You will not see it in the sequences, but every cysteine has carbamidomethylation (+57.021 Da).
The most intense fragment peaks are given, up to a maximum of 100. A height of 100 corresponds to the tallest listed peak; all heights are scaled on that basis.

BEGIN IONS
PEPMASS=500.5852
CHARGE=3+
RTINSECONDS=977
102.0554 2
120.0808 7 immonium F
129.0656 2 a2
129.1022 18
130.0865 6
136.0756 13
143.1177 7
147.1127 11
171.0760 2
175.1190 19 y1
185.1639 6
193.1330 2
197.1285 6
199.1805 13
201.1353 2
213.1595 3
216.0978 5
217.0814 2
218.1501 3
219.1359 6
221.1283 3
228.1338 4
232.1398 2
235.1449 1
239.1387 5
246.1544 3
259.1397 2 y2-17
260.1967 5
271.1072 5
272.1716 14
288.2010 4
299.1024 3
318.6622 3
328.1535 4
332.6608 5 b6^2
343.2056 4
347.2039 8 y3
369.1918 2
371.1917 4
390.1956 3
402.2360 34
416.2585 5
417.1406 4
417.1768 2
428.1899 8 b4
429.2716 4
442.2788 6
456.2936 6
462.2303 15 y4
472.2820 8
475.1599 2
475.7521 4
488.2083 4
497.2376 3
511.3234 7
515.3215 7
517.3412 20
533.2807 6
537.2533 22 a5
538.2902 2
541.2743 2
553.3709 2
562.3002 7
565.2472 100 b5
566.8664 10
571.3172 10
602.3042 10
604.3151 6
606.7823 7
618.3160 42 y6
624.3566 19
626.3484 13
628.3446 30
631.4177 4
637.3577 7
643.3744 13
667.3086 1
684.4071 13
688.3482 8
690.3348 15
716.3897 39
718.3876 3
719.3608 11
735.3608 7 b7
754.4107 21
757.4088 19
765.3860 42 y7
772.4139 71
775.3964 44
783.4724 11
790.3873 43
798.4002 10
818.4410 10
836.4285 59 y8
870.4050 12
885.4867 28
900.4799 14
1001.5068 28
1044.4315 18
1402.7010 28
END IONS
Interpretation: [Formyl]-AGRDHVAFGVDATR (60%)
Precursor neutral mass: 1498.734 Da

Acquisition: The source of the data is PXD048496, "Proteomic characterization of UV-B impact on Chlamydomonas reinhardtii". Material from Chlamydomonas reinhardtii was analysed. Cells disrupted with glass beads; membrane-enriched pellet solubilized in SDS/Laemmli, stacked in NuPAGE gel, in-gel trypsin digestion; nanoLC-MS/MS on a C18 column with 120-min gradient, Q Exactive HF, label-free. The sample: material: cells, membrane-enriched pellet; treatment: control (UV-B blocked); time: 16 h; medium: High Salt Medium. The digesting enzyme was trypsin. Instrument used: Q Exactive HF.